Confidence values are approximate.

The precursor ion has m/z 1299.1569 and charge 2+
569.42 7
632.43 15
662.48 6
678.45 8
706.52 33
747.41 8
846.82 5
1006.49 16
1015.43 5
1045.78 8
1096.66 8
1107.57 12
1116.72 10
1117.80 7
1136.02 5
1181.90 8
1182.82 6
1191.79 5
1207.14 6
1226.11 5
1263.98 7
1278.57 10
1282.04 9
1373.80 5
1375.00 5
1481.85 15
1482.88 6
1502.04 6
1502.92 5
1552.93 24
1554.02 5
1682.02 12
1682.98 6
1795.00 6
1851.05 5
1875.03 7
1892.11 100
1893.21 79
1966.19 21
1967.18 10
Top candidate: ALAEALHPIEAWAQSYVDLTDQR (prob. 0.99)
PTMs: none; Molecular formula: C116H177N31O37; Monoisotopic mass: 2596.2922 Da; Mass error: +2.7 ppm; Bond coverage: 12 of 22; Species: Staphylococcus aureus; Residues whose order the peaks leave open: A3-L6, W12-A13, S15-V17, L19-R23
Assignments:
569.42 7 b6
632.43 15 y5
662.48 6 ?
678.45 8 a7
706.52 33 b7
747.41 8 y6
846.82 5 ?
1006.49 16 ?
1015.43 5 y17++
1045.78 8 b10
1096.66 8 y9
1107.57 12 ?
1116.72 10 b11
1117.80 7 b11 isotope
1136.02 5 ?
1181.90 8 ?
1182.82 6 ?
1191.79 5 ?
1207.14 6 y21++
1226.11 5 ?
1263.98 7 y22++
1278.57 10 y11-NH3
1282.04 9 ?
1373.80 5 b13
1375.00 5 ?
1481.85 15 y12
1482.88 6 y12 isotope
1502.04 6 b14
1502.92 5 b14 isotope
1552.93 24 y13
1554.02 5 y13 isotope
1682.02 12 y14
1682.98 6 y14 isotope
1795.00 6 y15
1851.05 5 b17
1875.03 7 y16-NH3
1892.11 100 y16
1893.21 79 y16 isotope
1966.19 21 b18
1967.18 10 b18 isotope

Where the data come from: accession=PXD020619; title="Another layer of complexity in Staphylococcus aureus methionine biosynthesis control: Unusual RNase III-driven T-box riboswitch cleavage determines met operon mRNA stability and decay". The sample analysed here came from Staphylococcus aureus subsp. aureus str. Newman. Conditions of this sample: strain: Newman; material: cells; medium: chemically defined medium without methionine; treatment: methionine addition after methionine deprivation; dose: 10 mM methionine; time: 60 min after methionine addition; method: Orbitrap Elite, label-free. The protein sample was treated with trypsin for digestion. Spectra were acquired by CID fragmentation. Fragment masses are of low resolution, good to about 0.5 m/z.